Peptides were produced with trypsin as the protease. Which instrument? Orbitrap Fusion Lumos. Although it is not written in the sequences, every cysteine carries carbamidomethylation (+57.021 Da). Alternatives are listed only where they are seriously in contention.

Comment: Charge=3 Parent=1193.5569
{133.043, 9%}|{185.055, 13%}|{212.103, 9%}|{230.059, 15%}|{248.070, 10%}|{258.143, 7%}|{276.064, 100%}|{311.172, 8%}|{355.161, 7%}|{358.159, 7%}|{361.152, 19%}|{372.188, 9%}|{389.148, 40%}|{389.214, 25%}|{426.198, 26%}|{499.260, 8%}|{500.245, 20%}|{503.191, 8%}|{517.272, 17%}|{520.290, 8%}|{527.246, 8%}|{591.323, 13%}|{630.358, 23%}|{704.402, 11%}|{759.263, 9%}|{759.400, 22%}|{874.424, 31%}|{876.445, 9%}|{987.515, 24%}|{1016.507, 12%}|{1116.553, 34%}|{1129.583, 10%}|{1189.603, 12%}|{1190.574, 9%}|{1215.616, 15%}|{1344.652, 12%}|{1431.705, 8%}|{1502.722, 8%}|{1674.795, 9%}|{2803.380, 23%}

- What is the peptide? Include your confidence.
  CDINGDTPNVDPLTHAALGDASEVEIDELQNQK (prob. 99%)

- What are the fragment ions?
  133.043  a_1
212.103  internal PN
248.070  a_2
258.143  y_2-NH3
276.064  b_2
311.172  internal PNV
358.159  internal EVE
361.152  a_3
372.188  y_3-NH3
389.148  b_3
389.214  y_3
426.198  internal PNVD
499.260  y_4-H2O
500.245  y_4-NH3
503.191  b_4
517.272  y_4
520.290  internal PLTHA
591.323  internal PLTHAA
630.358  y_5
759.263  b_7-NH3
759.400  y_6
874.424  y_7
987.515  y_8
1116.553  y_9
1189.603  y_22(2+)
1215.616  y_10
1344.652  y_11
1431.705  y_12
1502.722  y_13
1674.795  y_15
2803.380  y_26

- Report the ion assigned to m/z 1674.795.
  m/z 1674.795: y_15, the last 15 residues (GDASEVEIDELQNQK), charge 1+.

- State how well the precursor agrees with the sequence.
  Using the theoretical m/z of 1193.5566, one obtains an error of +0.3 ppm.

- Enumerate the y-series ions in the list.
  y3, y4, y5, y6, y7, y8, y9, y10, y11, y12, y13, y15, y22 and y26.